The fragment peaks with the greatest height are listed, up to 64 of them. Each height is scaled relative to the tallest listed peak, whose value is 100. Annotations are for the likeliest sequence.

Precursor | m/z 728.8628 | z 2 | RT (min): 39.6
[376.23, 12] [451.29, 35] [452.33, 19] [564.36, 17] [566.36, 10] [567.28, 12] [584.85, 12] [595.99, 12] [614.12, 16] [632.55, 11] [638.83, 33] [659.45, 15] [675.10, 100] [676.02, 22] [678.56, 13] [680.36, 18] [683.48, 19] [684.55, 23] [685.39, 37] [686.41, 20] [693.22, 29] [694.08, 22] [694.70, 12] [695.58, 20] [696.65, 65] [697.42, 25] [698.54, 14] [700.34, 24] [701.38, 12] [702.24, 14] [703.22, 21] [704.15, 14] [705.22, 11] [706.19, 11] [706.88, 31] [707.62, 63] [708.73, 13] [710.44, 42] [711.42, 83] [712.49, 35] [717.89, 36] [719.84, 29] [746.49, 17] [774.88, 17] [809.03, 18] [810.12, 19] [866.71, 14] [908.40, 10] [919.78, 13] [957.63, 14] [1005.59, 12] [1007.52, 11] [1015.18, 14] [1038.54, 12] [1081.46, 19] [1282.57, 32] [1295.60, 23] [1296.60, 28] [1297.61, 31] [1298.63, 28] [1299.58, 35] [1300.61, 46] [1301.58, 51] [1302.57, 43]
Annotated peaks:
376.23 b_1
564.36 b_3
707.62 y_6
708.73 y_6 isotope
719.84 precursor-H2O 2+
908.40 b_6
1007.52 b_7
1081.46 y_9
1282.57 b_9
Best match: [+304.2071]-ASTWGTVC[+57.0215]DR
Confidence: 0.90
PTMs: a TMTpro tag on the N-terminus and carbamidomethylation on C8; Elemental formula: C55[13C]7H98N16[15N]2O20S; Mass error: +0.6 ppm; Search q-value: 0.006; Protein match: Lysyl oxidase homolog 3 (LOXL3, P58215); Protein positions: 325-334; Species: Homo sapiens; Neutral mass: 1455.711 Da

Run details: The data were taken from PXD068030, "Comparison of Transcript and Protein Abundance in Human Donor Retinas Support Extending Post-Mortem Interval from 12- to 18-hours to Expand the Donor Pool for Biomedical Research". The sample was prepared from Homo sapiens. Recorded for this sample: material: retina (macular punch inferior to fovea); mixed in multiplex: post-mortem interval 12 h and 18 h, 7 donors; fraction: high pH fraction 22% acetonitrile. The digestion used trypsin. The spectra come from Orbitrap Eclipse, and fragmentation was by CID. Fragment masses are of low resolution, good to about 0.5 m/z.